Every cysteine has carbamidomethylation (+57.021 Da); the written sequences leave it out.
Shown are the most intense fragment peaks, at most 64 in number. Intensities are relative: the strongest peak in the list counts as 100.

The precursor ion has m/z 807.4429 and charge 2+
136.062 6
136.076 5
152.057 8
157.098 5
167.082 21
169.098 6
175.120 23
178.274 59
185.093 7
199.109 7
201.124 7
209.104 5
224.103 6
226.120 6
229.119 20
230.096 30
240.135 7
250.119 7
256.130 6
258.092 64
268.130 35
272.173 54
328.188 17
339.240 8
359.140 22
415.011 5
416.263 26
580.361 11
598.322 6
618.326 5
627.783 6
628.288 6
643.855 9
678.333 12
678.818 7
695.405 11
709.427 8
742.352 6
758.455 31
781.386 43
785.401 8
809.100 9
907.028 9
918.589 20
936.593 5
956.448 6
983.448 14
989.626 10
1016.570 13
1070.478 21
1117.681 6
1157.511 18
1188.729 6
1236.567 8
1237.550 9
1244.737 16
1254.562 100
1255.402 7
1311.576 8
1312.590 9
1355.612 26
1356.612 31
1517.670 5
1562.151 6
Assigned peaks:
- y1, 175.120
- y2, 272.173
- y5, 678.333
- y8, 1016.570
- y11++, 643.855
- b2, 229.119
- b3, 328.188
- b6, 598.322
- y5-H3PO4, 580.361
- y8-H3PO4, 918.589
- y9-H3PO4, 989.626
- y10-H3PO4, 1117.681
- y11-H3PO4, 1188.729
- b12-H3PO4, 1244.737
- a2, 201.124
- parent-H3PO4++, 758.455
- internal PLK, 339.240
Rank 1: DLVAQAPLKPKT[Phospho]PR [high, 99%]
Formula: C69H121N20O22P; Calculated mass: 1612.8702 Da; Cleavages seen: 6 of 13; Neutral mass: 1612.871 Da; Order not shown by the fragments: D1-L2, A4-A6, P7-K9, P10-T12

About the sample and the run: The study's record names Saccharomyces cerevisiae and Homo sapiens. Spectra were acquired on Orbitrap Fusion Lumos.